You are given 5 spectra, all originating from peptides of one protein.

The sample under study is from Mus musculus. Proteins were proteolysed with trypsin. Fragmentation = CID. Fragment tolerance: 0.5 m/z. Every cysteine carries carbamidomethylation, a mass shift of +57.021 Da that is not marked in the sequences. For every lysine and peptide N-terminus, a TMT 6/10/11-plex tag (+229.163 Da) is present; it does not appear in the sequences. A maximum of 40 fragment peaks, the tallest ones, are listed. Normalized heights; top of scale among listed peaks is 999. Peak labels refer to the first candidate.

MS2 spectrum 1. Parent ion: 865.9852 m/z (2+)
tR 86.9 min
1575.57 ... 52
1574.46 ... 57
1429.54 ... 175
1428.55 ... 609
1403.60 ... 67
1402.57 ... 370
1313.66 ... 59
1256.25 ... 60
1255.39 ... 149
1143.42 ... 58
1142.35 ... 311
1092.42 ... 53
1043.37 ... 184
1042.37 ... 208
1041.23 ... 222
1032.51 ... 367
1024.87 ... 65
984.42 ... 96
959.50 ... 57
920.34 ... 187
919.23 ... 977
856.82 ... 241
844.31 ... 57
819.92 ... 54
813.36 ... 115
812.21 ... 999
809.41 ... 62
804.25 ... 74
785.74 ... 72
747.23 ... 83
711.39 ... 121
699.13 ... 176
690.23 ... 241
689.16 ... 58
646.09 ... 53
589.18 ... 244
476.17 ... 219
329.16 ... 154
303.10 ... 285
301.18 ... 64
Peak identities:
m/z 303.10: y3
m/z 699.13: y7
m/z 812.21: y8
m/z 984.42: y10
m/z 1041.23: y11
m/z 1142.35: y12
m/z 1255.39: y13
m/z 1402.57: y14
m/z 329.16: b1
m/z 476.17: b2
m/z 589.18: b3
m/z 690.23: b4
m/z 747.23: b5
m/z 804.25: b6
m/z 919.23: b7
m/z 1032.51: b8
m/z 1313.66: b11
m/z 1428.55: b12
m/z 301.18: a1
m/z 856.82: precursor-H2O(2+)
m/z 813.36: y8 13C
m/z 920.34: b7 13C
m/z 1143.42: y12 13C
m/z 1256.25: y13 13C
m/z 1403.60: y14 13C
m/z 1429.54: b12 13C
First choice: VFLTGGDLPALDGAR - near certain

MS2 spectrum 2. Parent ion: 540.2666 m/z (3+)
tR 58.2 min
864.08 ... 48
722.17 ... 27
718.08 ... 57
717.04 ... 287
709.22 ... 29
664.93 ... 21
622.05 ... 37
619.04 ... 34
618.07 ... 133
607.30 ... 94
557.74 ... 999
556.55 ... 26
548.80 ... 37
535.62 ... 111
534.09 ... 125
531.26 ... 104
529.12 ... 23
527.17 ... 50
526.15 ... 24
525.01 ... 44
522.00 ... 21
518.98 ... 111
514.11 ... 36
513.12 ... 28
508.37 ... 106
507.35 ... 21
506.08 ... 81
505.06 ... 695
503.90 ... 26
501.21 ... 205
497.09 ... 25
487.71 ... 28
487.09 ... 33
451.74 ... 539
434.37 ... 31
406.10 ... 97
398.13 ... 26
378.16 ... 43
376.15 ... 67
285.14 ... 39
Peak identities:
m/z 406.10: y4
m/z 618.07: y6
m/z 378.16: y7(2+)
m/z 451.74: y8(2+)
m/z 717.04: b4
m/z 864.08: b5
m/z 501.21: b6(2+)
m/z 607.30: b8(2+)
m/z 505.06: y5 or b2
m/z 557.74: y10(2+) or b7(2+)
m/z 534.09: precursor-H2O(3+)
m/z 619.04: y6 13C
m/z 718.08: b4 13C
First choice: CDPDFHLVGSSR - near certain

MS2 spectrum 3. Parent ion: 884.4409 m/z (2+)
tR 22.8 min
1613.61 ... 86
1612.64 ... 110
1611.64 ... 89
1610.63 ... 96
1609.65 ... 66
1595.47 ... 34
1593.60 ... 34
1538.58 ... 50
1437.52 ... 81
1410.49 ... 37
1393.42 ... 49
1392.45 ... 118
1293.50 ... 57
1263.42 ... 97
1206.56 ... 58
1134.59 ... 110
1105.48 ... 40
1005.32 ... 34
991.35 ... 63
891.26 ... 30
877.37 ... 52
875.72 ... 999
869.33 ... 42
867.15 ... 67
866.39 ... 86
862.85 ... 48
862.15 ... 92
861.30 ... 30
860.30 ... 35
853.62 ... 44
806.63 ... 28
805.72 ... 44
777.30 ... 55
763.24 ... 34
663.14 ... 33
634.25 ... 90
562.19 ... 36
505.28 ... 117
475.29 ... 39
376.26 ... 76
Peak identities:
m/z 376.26: y1
m/z 505.28: y2
m/z 634.25: y3
m/z 763.24: y4
m/z 877.37: y5
m/z 991.35: y6
m/z 1105.48: y7
m/z 1206.56: y8
m/z 1293.50: y9
m/z 1437.52: y11
m/z 475.29: b3
m/z 562.19: b4
m/z 663.14: b5
m/z 777.30: b6
m/z 891.26: b7
m/z 1005.32: b8
m/z 1134.59: b9
m/z 1263.42: b10
m/z 1392.45: b11
m/z 860.30: y5-NH3
m/z 875.72: precursor-H2O(2+)
m/z 1393.42: b11 13C
First choice: TGSSTNNNEEEK - near certain

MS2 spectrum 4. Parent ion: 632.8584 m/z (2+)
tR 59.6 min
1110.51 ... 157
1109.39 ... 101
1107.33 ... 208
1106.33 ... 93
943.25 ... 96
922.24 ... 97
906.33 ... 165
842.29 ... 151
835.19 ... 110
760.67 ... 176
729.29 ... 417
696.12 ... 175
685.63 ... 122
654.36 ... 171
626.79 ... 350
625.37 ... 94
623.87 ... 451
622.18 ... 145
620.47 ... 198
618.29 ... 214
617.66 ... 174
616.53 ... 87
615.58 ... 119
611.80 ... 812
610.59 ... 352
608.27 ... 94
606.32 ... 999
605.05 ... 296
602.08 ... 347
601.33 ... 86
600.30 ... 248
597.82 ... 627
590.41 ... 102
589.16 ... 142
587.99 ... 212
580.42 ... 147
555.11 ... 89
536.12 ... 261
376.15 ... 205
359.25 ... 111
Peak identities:
m/z 536.12: y4
m/z 835.19: y7
m/z 906.33: y8
m/z 600.30: b4
m/z 729.29: b5
m/z 842.29: b6
m/z 943.25: b7
m/z 623.87: precursor-H2O(2+)
m/z 601.33: b4 13C
First choice: EAGIEITFR - near certain

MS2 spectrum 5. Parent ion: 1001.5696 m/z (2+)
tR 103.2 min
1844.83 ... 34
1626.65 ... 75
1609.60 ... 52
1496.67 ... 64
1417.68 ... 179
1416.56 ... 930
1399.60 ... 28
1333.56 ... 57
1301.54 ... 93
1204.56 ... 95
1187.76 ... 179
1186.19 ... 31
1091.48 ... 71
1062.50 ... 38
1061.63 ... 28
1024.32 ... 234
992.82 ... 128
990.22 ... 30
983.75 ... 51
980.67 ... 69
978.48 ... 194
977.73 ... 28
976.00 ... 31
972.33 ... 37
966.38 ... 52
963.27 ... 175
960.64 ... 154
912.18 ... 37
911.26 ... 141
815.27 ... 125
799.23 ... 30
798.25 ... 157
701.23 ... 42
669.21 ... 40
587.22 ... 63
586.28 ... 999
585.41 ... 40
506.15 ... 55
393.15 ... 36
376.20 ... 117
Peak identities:
m/z 376.20: y1
m/z 586.28: y3
m/z 701.23: y4
m/z 815.27: y5
m/z 978.48: y6
m/z 1091.48: y7
m/z 1204.56: y8
m/z 1333.56: y9
m/z 393.15: b1
m/z 506.15: b2
m/z 669.21: b3
m/z 798.25: b4
m/z 911.26: b5
m/z 1024.32: b6
m/z 1301.54: b8
m/z 1416.56: b9
m/z 1626.65: b11
m/z 1399.60: b9-NH3
m/z 1609.60: b11-NH3
m/z 587.22: y3 13C
m/z 799.23: b4 13C
m/z 912.18: b5 13C
m/z 1417.68: b9 13C
First choice: YLYELLYNDPIK - near certain

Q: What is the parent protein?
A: Gamma-aminobutyric acid type B receptor subunit 1 (Gabbr1, Q9WV18).

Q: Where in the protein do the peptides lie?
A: VFLTGGDLPALDGAR (111-125), CDPDFHLVGSSR (130-141), YLYELLYNDPIK (227-238), EAGIEITFR (331-339), TGSSTNNNEEEK (875-886).

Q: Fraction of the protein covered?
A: Out of 960 residues, 60; that is 6%.